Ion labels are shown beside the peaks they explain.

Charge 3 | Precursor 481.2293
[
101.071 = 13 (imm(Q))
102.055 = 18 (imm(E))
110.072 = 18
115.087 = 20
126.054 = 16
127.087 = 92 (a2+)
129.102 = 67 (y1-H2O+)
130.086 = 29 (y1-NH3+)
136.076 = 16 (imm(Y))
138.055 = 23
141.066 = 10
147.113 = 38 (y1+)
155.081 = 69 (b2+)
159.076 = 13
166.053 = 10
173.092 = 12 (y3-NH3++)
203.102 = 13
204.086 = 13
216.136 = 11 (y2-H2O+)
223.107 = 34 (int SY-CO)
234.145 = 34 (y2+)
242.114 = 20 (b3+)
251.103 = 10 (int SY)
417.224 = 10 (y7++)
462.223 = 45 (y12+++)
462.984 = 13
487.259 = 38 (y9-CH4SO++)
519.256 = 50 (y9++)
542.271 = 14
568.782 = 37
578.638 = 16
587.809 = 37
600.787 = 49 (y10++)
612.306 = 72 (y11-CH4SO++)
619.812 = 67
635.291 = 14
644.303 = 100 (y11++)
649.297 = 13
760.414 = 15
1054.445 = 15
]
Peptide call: GPSYGM(ox)SREVQSK [confident]
Molecular formula: C59H96N18O22S; Monoisotopic mass: 1440.6667 Da; Precursor mass error: -0.5 ppm; Intensity explained: 69%; Bonds covered: 7 of 12; Source protein: Transgelin (TAGLN, Q01995); Location: 5-17; Observed mass: 1440.666 Da

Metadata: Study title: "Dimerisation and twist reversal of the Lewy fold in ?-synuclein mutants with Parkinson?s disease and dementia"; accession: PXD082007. The origin of the sample is Homo sapiens. Sarkosyl-insoluble pellets dissolved in hexafluoroisopropanol, dried, reduced/alkylated in urea, digested with Lys-C then trypsin, desalted on C18/Poros R3 stage tips; label-free LC-MS/MS on Q Exactive Plus Orbitrap. Recorded for this sample: material: brain; extract: sarkosyl-insoluble fraction; method: label-free LC-MS/MS, Q Exactive Plus. The proteins had been digested by trypsin. Ions fragmented via HCD.